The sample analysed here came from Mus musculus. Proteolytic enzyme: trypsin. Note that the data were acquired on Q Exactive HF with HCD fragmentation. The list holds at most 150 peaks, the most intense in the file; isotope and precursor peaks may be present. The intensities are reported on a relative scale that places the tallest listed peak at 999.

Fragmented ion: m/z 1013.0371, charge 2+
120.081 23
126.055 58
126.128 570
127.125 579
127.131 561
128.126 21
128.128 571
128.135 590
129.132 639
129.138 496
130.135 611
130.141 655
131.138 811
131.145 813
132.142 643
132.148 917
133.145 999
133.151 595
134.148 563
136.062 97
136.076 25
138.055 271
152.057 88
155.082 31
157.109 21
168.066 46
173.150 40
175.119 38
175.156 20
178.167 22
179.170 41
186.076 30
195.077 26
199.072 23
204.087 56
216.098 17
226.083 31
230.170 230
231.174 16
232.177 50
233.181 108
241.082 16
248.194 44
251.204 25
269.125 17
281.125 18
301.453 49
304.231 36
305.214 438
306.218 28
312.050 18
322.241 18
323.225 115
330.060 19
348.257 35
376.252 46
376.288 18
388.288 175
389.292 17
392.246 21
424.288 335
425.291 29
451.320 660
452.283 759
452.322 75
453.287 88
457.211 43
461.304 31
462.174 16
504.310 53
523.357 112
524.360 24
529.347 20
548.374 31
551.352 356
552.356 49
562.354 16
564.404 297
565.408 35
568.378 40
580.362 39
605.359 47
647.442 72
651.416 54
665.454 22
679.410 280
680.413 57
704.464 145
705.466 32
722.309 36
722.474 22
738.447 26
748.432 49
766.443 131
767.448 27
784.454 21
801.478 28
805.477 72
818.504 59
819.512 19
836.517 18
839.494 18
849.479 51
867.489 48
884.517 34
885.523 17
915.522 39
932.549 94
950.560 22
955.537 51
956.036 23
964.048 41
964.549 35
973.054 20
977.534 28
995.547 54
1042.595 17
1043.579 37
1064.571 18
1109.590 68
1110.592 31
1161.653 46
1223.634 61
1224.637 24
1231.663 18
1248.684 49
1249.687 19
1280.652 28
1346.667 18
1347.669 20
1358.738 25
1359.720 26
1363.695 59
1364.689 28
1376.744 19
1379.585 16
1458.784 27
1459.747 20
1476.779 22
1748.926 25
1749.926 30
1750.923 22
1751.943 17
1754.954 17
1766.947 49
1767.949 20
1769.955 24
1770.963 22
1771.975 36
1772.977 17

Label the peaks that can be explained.
reporter ion 133.15
reporter ion 132.15
reporter ion 131.15
reporter ion 131.14
b1 452.28
y1 451.32
reporter ion 130.14
reporter ion 132.14
reporter ion 129.13
reporter ion 130.14
reporter ion 133.15
reporter ion 128.14
reporter ion 127.13
reporter ion 128.13
reporter ion 126.13
reporter ion 134.15
reporter ion 127.13
reporter ion 129.14
intact tag 305.21
b2 551.35
a1 424.29
y2 564.40
b3 679.41
y4-H3PO4 704.46
b4 766.44
a2 523.36
y6-H3PO4 932.55
b1 iso1 453.29
y1 iso1 452.32
y3-H3PO4 647.44
b7 1109.59
b8 1223.63
y5-H3PO4 818.50
b10-H3PO4 1363.70
b3 iso1 680.41
b6 995.55
a3 651.42
b5-H2O 849.48
b2 iso1 552.36
b4-H2O 748.43
y9-H3PO4 1248.68
b5 867.49
y8-H3PO4 1161.65
precursor-H3PO4^2+ 964.05
y2 iso1 565.41
precursor-H3PO4^2+ iso1 964.55
y4-H3PO4 iso1 705.47
b7 iso1 1110.59
a1 iso1 425.29
b9 1280.65
intact tag iso1 306.22
b10-H3PO4 iso1 1364.69
b6-H2O 977.53
b4 iso1 767.45
a4 738.45
a2 iso1 524.36
b8 iso1 1224.64
imm F 120.08
b11-H3PO4 1476.78
reporter ion 128.13
y9 iso1 1347.67
y5-H3PO4 iso1 819.51
y9-H3PO4 iso1 1249.69
y10-H3PO4 1376.74
a5 839.49
y9 1346.67
QS internal 216.10

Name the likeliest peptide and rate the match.
[+304.2071]-FVQSTQNNGT[+79.9663]LK[+304.2071] (99%)

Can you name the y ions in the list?
y1, y2 and y9.

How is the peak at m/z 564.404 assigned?
What appears at m/z 564.404 is y2, namely the last 2 residues (LK), charge 1+.